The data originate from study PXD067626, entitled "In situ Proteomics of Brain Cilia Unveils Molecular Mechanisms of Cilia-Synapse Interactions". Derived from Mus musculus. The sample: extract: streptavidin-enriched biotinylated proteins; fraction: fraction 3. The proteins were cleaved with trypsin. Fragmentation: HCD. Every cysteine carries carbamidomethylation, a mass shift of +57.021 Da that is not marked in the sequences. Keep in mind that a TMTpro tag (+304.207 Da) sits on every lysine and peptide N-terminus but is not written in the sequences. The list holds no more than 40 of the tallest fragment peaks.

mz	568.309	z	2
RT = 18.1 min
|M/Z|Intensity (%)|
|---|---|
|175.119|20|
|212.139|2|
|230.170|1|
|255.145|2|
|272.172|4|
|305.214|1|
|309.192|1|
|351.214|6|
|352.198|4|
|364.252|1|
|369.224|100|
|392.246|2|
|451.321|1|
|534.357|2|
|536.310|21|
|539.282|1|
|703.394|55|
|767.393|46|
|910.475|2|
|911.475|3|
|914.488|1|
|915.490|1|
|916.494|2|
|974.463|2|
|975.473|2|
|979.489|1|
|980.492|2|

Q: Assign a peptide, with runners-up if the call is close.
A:
1. SM[Oxidation]IDPPR: 99%

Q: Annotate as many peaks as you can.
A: y1 at 175.119; y2-NH3 at 255.145; y2 at 272.172; intact tag at 305.214; y3-H2O at 351.214; y3-NH3 at 352.198; a1 at 364.252; y3 at 369.224; b1 at 392.246; precursor-CH4SO(2+) at 536.310; b2 at 539.282; b4-CH4SO at 703.394; b4 at 767.393

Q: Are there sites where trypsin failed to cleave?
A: No.